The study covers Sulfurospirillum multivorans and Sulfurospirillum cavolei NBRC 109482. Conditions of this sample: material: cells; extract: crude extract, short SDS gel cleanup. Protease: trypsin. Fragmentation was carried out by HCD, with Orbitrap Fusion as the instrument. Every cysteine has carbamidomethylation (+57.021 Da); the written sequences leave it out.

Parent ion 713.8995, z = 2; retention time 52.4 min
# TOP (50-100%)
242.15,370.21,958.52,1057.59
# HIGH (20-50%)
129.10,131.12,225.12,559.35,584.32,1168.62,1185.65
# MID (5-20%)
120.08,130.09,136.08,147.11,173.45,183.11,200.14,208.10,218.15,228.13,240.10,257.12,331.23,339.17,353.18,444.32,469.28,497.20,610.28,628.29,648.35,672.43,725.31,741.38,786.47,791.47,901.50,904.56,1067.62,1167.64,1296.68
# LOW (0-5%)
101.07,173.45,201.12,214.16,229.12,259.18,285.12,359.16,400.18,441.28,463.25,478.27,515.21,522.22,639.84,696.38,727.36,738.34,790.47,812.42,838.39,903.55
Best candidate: LQQVGDNIDLLAK, probability 0.98
PTMs: none | Elemental formula: C62H107N17O21 | Error: +1.2 ppm | Explained intensity: 77% | Precursor neutral mass: 1425.784 Da
Fragment matches: y9 at 958.52, b2 at 242.15, y10 at 1057.59, b3 at 370.21, y11-NH3 at 1168.62, y11 at 1185.65, y1-H2O at 129.10, b2-NH3 at 225.12, y11-H2O²⁺ at 584.32, y5 at 559.35, y2 at 218.15, y4 at 444.32, y7 at 786.47, y12-H2O²⁺ at 648.35, y2-H2O at 200.14, y1 at 147.11, y3 at 331.23, y11-H2O at 1167.64, y8 at 901.50, internal QV at 228.13, b3-NH3 at 353.18, internal QQ at 257.12, y6 at 672.43, b4 at 469.28, y12-NH3 at 1296.68, y1-NH3 at 130.09, a2 at 214.16, a4 at 441.28, internal ID at 229.12, internal QVGD at 400.18, y2-NH3 at 201.12, imm(Q) at 101.07, b7-NH3 at 738.34